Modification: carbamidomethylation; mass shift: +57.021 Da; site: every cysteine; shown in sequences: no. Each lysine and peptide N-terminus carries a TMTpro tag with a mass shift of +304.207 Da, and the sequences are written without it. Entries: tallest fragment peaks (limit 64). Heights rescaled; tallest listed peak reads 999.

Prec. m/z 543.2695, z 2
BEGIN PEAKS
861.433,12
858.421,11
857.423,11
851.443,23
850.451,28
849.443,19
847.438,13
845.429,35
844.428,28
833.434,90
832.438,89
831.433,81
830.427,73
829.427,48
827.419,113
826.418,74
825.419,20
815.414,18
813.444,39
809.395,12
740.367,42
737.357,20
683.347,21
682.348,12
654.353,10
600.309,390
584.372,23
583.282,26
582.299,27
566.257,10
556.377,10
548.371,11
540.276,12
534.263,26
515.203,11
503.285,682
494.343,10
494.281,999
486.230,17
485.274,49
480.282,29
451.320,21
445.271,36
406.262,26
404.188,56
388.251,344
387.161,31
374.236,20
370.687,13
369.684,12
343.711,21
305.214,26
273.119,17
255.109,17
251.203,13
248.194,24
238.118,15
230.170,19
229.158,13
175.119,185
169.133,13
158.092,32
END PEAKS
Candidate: T[+79.9663]PVGGDR - probable, 95%
Calculated monoisotopic mass: 1084.5239 Da
Intensity explained: 45%
Backbone bonds with an ion: 4 of 6
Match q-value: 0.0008
Protein: Synaptotagmin-like protein 4 (SYTL4, Q96C24)
Observed mass: 1084.524 Da
Order not fixed by the main ion series: G4-D6
Explained peaks:
494.281  p-H3PO4++
600.309  y6
175.119  y1
404.188  y4
813.444  b6-H3PO4
158.092  y1-NH3
387.161  y4-NH3
582.299  y6-H2O
305.214  tag ion
534.263  p-H2O++
583.282  b2
584.372  b3-H3PO4
273.119  y2-NH3
486.230  b1
682.348  b3
654.353  a3

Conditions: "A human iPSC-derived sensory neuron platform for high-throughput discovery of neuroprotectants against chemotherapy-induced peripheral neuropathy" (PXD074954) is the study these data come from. The analysed material came from Homo sapiens. Sample conditions: run type: fraction series; extract: Fe-NTA phosphopeptide enrichment; fraction: 17. The protein sample was treated with trypsin for digestion. The peptide ions were fragmented by HCD; the mass spectrometer was Orbitrap Ascend.